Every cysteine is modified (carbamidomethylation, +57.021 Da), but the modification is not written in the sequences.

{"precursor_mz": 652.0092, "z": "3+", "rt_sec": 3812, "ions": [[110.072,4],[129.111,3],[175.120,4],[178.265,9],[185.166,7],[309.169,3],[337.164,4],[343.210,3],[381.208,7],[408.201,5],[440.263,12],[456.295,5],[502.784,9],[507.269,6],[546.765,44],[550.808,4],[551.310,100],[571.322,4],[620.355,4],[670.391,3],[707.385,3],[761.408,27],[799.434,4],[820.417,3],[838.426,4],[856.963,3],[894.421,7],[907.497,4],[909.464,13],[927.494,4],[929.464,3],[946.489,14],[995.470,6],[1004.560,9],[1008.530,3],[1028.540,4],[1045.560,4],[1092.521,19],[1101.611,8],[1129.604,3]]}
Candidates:
1. AAGHAVISMAVGQPSHPAPR (very high)
Chemical formula: C84H136N28O24S | Mass error: +2.8 ppm | Protein's organism: Rhizobium etli | Precursor neutral mass: 1953.006 Da
Peak annotations:
110.072 → imm. H
175.120 → y1
309.169 → a4
337.164 → b4
343.210 → y3
381.208 → y7++
408.201 → b5
440.263 → y4
507.269 → b6
620.355 → b7
707.385 → b8
761.408 → y7
820.417 → b9-H2O
838.426 → b9
909.464 → b10
929.464 → y9-NH3
946.489 → y9
1008.530 → b11
1028.540 → y10-NH3
1045.560 → y10

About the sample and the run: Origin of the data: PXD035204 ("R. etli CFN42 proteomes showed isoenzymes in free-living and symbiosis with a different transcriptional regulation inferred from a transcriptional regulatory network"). Species: Rhizobium etli CFN 42. Sample details: strain: CFN42; material: bacteroids from root nodules; setting: symbiosis with Phaseolus vulgaris; time: 18 days post-inoculation. Proteolysis: trypsin. The spectra come from LTQ, and fragmentation was by HCD.